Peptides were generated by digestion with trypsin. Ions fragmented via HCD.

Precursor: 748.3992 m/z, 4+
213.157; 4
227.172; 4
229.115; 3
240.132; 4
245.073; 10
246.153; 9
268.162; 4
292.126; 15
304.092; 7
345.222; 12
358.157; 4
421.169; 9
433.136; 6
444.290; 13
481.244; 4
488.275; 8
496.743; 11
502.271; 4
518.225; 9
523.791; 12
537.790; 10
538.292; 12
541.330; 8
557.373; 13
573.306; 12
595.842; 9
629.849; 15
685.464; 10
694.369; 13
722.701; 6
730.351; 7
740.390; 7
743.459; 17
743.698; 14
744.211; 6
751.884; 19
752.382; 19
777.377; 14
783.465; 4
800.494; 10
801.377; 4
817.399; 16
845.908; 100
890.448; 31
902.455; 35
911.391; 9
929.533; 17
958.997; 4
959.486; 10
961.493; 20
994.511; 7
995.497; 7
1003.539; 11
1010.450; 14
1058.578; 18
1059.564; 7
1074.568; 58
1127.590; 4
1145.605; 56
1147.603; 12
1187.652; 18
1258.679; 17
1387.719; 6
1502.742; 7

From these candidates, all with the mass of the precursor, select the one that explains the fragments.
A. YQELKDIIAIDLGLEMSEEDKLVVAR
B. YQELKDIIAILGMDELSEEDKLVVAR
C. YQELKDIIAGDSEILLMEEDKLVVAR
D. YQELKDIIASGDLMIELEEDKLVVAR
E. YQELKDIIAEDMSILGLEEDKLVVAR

Which one? B, YQELKDIIAILGMDELSEEDKLVVAR.

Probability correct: 99%
Peak labels: 213.157 -> internal-LV, 227.172 -> internal-II, 229.115 -> internal-DI, 245.073 -> internal-DE, 246.153 -> y2, 292.126 -> b2, 304.092 -> internal-GMD, 345.222 -> y3, 358.157 -> internal-DEL, 421.169 -> b3, 433.136 -> internal-GMDE, 444.290 -> y4, 502.271 -> b8++, 537.790 -> b9++, 538.292 -> b9++ isotope, 557.373 -> y5, 573.306 -> y10++, 629.849 -> y11++, 685.464 -> y6, 694.369 -> y12++, 751.884 -> y13++, 752.382 -> y13++ isotope, 777.377 -> b6, 783.465 -> y7-NH3, 800.494 -> y7, 817.399 -> y14++, 845.908 -> y15++, 890.448 -> b7, 902.455 -> y16++, 929.533 -> y8, 958.997 -> y17++, 994.511 -> y18++, 1003.539 -> b8, 1058.578 -> y9, 1074.568 -> b9, 1127.590 -> y10-H2O, 1145.605 -> y10, 1187.652 -> b10, 1258.679 -> y11, 1387.719 -> y12, 1502.742 -> y13